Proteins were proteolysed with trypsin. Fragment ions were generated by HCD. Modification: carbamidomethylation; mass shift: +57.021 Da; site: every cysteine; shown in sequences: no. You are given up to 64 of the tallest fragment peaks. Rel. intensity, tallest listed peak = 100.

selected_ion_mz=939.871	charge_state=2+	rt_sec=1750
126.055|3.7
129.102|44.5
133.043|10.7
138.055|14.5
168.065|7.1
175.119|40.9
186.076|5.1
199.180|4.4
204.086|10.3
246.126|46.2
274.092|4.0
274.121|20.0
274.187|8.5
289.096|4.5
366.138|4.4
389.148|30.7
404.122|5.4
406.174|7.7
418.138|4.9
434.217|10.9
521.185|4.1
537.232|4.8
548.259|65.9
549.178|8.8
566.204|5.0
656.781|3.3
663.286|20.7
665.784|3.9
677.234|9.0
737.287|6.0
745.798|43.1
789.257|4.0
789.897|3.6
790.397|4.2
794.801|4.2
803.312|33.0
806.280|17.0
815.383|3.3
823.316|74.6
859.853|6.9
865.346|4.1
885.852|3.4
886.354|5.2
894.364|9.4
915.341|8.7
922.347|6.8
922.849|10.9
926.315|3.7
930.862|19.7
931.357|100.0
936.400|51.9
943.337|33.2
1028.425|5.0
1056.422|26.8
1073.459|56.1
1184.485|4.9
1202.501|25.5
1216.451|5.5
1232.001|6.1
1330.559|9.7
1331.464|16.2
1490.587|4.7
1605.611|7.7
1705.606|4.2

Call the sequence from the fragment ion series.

The precursor has m/z 939.871 and charge 2+, which gives a neutral mass of 1877.727 Da.

y-ion ladder, read starting at the C-terminus, from H2O plus a proton (19.018):
y1 175.119: +156.101 = R
y2 274.187: +99.068 = V
y3 434.217: +160.030 = C(+57.02)
y4 548.259: +114.042 = N
y5 663.286: +115.027 = D
y6 823.316: +160.030 = C(+57.02)
y7 936.400: +113.084 = L/I
y8 1073.459: +137.059 = H
y9 1202.501: +129.042 = E
y10 1330.559: +128.058 = Q
y11 1490.587: +160.028 = C(+57.02)
y12 1605.611: +115.024 = D
Mass difference, last y ion to MH+: 273.12 = perhaps C(+57.02) + L/I, or S + W (order unknown)

b series, N-terminal end first, starting from the mass of a proton (1.007):
b2 274.121: +273.114 = perhaps C(+57.02) + L/I, or S + W (order unknown)
b3 389.148: +115.027 = D
b4 549.178: +160.030 = C(+57.02)
b5 677.234: +128.056 = Q
b6 806.280: +129.046 = E
b7 943.337: +137.057 = H
b8 1056.422: +113.085 = L/I
b9 1216.451: +160.029 = C(+57.02)

From these steps alone: [273.114]DCQEHLCDNCVR. L is written for L/I.

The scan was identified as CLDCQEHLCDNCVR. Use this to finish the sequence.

C(+57.02)L weighs 273.115, for the gap of 273.114.
Calculated mass 1877.728 Da; observed 1877.727 Da.

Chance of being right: 0.99
Interpreted peaks: p-NH3++ at 931.357, y6 at 823.316, y4 at 548.259, y8 at 1073.459, y7 at 936.400, a2 at 246.126, y11++ at 745.798, y1 at 175.119, b7 at 943.337, y12++ at 803.312, b3 at 389.148, b8 at 1056.422, y9 at 1202.501, y5 at 663.286, b2 at 274.121, p-H2O++ at 930.862, b6 at 806.280, y3 at 434.217, a1 at 133.043, y10 at 1330.559, b5 at 677.234, b4 at 549.178, a7 at 915.341, y2 at 274.187, y12 at 1605.611, y13++ at 859.853, y11-NH3++ at 737.287, b9 at 1216.451, DCQ internal at 404.122, a8 at 1028.425, CQE internal at 418.138, y9-H2O at 1184.485, y8++ at 537.232, y11 at 1490.587, CQ internal at 289.096, y12-NH3++ at 794.801, a4 at 521.185, b6-NH3 at 789.257, y10++ at 665.784, b7-NH3 at 926.315, y10-H2O++ at 656.781